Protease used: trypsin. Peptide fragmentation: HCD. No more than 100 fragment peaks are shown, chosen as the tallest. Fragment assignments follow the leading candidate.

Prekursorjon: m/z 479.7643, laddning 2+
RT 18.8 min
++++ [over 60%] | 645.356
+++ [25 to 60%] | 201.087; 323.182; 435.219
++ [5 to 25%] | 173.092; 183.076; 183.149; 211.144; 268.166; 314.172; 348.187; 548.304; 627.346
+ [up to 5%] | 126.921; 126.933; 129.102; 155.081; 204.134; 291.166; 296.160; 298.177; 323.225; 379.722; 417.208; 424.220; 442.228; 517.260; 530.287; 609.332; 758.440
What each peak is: 204.13 [y(2)] | 291.17 [y(3)] | 348.19 [y(4)] | 435.22 [y(5)] | 548.30 [y(6)] | 645.36 [y(7)] | 323.18 [y(7) 2+] | 758.44 [y(8)] | 379.72 [y(8) 2+] | 201.09 [b(2)] | 314.17 [b(3)] | 129.10 [y(1)-H2O] | 417.21 [y(5)-H2O] | 627.35 [y(7)-H2O] | 183.08 [b(2)-H2O] | 296.16 [b(3)-H2O] | 173.09 [a(2)] | 183.15 [int. IP-CO] | 211.14 [int. IP] | 298.18 [int. PLS] | 442.23 [int. PLSGS]
Ranked matches:
* EAIPLSGSGK: secure, 99%
Mods: none
Monoisotopic mass: 957.5131 Da
Explained intensity: 94%
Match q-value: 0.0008
Neutral mass: 957.514 Da
Residues the ladder does not order: E1-A2, G9-K10